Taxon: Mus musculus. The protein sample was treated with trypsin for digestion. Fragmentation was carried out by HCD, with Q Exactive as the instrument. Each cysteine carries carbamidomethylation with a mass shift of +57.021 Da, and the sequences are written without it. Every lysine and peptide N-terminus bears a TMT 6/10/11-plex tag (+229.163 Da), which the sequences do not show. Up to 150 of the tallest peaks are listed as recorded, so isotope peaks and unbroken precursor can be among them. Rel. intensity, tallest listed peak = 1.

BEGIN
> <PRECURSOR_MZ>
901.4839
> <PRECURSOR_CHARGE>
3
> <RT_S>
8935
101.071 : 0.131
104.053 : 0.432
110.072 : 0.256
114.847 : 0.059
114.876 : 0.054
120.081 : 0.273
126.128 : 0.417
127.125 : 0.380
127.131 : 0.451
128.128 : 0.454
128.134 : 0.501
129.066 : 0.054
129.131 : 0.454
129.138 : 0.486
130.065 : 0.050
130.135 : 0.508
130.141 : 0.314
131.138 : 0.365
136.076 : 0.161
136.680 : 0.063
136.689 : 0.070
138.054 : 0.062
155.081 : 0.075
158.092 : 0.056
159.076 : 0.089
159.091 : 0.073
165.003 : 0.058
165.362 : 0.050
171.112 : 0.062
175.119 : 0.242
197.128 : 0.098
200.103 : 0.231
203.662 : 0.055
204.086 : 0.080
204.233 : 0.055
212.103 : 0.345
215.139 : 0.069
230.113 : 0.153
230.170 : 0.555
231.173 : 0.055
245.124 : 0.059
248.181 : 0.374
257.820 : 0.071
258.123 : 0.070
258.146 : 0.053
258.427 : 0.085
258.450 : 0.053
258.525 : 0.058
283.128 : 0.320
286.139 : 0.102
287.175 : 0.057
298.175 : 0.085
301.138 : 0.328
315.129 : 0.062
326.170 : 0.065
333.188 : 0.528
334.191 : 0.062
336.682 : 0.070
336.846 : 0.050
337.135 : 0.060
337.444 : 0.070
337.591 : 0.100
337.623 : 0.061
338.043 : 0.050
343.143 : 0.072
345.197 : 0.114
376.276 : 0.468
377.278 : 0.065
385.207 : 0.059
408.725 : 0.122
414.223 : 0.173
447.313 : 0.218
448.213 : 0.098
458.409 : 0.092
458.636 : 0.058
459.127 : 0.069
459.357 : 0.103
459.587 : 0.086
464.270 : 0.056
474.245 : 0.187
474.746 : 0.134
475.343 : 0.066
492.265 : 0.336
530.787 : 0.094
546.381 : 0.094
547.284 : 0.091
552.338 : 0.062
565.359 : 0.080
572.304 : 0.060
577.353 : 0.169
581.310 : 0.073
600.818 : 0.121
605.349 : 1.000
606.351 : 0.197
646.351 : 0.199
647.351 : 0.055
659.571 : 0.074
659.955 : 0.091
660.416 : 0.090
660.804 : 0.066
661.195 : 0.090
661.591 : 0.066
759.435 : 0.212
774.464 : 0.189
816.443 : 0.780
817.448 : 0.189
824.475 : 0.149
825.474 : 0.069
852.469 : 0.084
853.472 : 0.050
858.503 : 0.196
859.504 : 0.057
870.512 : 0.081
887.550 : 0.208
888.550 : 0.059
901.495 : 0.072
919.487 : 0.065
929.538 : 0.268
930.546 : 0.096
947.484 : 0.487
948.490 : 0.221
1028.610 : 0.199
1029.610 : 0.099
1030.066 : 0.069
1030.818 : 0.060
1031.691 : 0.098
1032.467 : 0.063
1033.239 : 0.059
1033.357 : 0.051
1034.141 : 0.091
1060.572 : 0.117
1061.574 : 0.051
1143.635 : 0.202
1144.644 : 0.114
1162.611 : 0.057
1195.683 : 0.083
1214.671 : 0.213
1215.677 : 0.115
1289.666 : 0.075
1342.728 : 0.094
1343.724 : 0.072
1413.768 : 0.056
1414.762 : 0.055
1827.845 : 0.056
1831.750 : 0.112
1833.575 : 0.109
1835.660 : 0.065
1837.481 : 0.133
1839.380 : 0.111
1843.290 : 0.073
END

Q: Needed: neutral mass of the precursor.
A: It is 2701.430 Da, since (m/z − 1.00728) × 3 gives that value.

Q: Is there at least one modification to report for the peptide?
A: Modifications to report: none.

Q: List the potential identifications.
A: {"DFIPNMITGAAQADVAVLVVDASR": "99%"}

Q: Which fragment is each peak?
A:
mz,ion
605.349,b3
816.443,b5
230.170,intact tag
333.188,y3
130.135,reporter
128.134,reporter
947.484,b6
129.138,reporter
129.131,reporter
128.128,reporter
127.131,reporter
104.053,imm M
126.128,reporter
127.125,reporter
131.138,reporter
212.103,int(PN)
492.265,b2
130.141,reporter
120.081,imm F
929.538,y9
175.119,y1
200.103,int(AQ)
948.490,b6 isotope
1214.671,y12
759.435,y7
1143.635,y11
646.351,y6
1028.610,y10
606.351,b3 isotope
858.503,y8
817.448,b5 isotope
577.353,a3
230.113,int(TGA)
101.071,imm Q
1060.572,b7
1215.677,y12 isotope
345.197,b1
1144.644,y11 isotope
286.139,int(ADV)
1029.610,y10 isotope
197.128,int(IT-H2O)
448.213,y4
930.546,y9 isotope
1342.728,y13
547.284,y5
159.076,int(TG)
1289.666,b10
1343.724,y13 isotope
343.143,int(PNM)
215.139,int(IT)
919.487,a6
171.112,int(VA)
315.129,int(QAD)
334.191,y3 isotope
385.207,int(DVAV)
245.124,y2-NH3
859.504,y8 isotope
158.092,y1-NH3
464.270,a2
1413.768,y14
1414.762,y14 isotope
231.173,intact tag isotope
647.351,y6 isotope
129.066,int(GA)
1061.574,b7 isotope